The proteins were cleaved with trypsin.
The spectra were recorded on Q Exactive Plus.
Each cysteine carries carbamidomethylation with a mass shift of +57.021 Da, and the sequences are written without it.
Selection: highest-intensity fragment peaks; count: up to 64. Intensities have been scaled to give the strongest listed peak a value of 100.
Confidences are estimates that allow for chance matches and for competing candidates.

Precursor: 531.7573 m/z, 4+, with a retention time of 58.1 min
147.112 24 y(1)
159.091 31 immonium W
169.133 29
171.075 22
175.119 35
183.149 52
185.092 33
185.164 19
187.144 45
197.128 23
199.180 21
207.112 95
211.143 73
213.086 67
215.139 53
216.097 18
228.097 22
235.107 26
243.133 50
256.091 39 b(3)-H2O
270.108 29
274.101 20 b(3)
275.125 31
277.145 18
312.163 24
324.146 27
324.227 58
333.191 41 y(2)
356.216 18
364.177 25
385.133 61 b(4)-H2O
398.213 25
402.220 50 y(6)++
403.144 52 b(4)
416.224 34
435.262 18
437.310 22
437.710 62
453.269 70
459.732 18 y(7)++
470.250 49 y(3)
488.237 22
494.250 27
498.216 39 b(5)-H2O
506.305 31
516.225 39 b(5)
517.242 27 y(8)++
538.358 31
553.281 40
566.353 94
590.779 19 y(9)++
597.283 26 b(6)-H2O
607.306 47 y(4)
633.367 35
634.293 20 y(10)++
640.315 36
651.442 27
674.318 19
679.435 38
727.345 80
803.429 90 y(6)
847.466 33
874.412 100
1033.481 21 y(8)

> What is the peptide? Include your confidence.
DGTEIVLESFDDPVHHWK
How sure: 0.99
Other candidates: -

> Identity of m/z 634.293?
Peak m/z 634.293 -> y(10)++: the last 10 residues (SFDDPVHHWK), charge 2+.

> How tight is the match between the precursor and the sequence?
The deviation from the calculated m/z of 531.7563 is +1.9 ppm.

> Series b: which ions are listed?
b3, b4 and b5.

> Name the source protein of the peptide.
NADH:ubiquinone oxidoreductase intermediate-associated protein 30 domain-containing protein (PTTT1_LOCUS33728, A0A8J9SD32), residues 23 to 40.